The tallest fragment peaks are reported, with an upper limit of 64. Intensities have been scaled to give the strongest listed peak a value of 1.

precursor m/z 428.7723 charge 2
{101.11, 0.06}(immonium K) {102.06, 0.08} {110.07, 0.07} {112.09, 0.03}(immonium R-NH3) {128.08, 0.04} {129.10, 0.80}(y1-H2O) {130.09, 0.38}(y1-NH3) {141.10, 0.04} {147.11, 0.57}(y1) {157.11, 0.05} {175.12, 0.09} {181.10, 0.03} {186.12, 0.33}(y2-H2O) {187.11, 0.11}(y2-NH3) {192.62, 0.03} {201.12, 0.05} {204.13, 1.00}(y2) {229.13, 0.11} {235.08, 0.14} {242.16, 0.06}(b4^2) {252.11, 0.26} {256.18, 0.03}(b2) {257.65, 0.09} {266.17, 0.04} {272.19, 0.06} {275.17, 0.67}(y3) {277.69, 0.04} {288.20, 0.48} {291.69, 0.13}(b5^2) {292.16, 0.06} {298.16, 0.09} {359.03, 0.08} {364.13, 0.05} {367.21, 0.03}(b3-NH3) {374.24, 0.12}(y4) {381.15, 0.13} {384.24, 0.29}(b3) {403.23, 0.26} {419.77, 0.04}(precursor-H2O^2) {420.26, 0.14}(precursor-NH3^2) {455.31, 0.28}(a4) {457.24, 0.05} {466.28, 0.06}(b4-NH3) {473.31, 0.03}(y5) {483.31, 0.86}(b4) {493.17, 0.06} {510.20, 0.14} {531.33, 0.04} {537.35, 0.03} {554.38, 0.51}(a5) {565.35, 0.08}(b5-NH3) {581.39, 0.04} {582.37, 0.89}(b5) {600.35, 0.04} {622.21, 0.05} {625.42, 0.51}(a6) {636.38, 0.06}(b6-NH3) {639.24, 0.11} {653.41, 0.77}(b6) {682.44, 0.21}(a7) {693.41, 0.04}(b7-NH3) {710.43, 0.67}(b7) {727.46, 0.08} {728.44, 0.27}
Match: RVQVVAGK
Chance of being right: 0.99
Chemical formula: C37H69N13O10
Backbone bonds with an ion: 6 of 7
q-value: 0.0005
Organism: Homo sapiens
Observed mass: 855.530 Da
Termini: one end was not made by the enzyme
Stretches of unproven order: R1-V2

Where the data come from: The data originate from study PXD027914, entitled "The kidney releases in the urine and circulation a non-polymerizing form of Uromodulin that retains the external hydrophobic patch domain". The sample under study is from Homo sapiens. The sample: method: Orbitrap Fusion Lumos, trypsin digest, EThcD. Proteins were cut into peptides with trypsin. The fragments were produced by HCD.